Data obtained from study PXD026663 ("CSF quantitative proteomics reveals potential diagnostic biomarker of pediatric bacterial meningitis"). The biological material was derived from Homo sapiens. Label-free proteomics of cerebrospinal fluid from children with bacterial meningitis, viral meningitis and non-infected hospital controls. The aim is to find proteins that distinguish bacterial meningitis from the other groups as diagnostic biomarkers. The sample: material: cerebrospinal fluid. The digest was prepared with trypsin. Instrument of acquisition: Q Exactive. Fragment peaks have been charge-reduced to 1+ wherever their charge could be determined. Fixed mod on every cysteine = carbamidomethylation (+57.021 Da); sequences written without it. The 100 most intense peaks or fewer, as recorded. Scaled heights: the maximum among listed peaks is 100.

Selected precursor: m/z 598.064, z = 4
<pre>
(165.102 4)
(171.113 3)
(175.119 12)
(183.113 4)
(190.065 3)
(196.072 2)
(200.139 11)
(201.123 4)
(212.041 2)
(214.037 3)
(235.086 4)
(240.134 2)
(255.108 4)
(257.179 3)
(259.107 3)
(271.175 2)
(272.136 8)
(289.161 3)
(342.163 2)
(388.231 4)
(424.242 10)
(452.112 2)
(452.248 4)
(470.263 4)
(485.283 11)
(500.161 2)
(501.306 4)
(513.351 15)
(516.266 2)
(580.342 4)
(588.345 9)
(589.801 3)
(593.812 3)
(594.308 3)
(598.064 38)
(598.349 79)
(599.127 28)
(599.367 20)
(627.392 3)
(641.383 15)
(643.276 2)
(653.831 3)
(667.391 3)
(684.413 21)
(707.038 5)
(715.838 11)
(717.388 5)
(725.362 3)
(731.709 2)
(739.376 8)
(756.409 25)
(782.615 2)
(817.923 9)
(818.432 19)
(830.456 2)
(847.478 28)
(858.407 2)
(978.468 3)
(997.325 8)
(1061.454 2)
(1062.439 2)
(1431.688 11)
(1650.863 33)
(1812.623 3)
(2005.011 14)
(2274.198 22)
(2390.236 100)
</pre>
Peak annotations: 175.12 y1 +R, 289.16 y3 +GG, 388.23 y4 +V, 485.28 y5 +P, 641.38 y6 +R, 756.41 y7 +D, 1650.86 y15, 2005.01 y18 +PQE, 2274.20 y20 +RL, 272.14 b2 +DR, 739.38 b6, 589.80 b10 2+, 653.83 b11 2+ +Q, 255.11 b2-NH3, 516.27 b9-H2O 2+, 593.81 parent-NH3 4+, 598.06 parent 4+
Interpretation: DRLPQEPGREQVVEDRPVGGR
ID confidence: 99%
PTMs: none
Share of listed intensity explained: 30%
Bond coverage: 12 of 20
Species: Homo sapiens
Residues whose order the peaks leave open: P4-E6, P7-E10, V12-E14